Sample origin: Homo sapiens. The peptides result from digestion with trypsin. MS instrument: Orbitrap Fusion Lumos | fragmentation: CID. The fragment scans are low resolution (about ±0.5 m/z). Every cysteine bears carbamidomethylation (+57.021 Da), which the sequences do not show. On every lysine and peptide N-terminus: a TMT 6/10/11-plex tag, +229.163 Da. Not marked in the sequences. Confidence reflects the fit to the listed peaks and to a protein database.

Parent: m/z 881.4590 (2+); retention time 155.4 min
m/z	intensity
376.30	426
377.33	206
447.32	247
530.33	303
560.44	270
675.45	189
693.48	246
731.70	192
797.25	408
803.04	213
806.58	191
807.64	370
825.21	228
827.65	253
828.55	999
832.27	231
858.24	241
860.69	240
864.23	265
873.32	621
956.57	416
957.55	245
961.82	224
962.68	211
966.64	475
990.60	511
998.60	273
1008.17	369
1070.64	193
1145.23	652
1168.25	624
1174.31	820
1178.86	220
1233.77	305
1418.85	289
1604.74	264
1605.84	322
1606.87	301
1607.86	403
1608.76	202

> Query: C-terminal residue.
K (lysine).

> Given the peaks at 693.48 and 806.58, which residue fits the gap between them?
Gap: 113.10 | Match: leucine or isoleucine (L/I) | Residue mass: 113.08

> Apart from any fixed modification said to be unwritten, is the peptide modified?
None to report.

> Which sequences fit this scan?
DNAYLCFCLK
Reliability: firm
Alternatives: none close

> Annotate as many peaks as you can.
873.32: parent-NH3^2, 966.64: b6, 376.30: y1, 956.57: y5, 530.33: b3, 693.48: b4, 957.55: y5 M+1, 806.58: b5, 675.45: b4-H2O

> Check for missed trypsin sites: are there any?
Missed sites: 0.

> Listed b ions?
b3, b4, b5 and b6.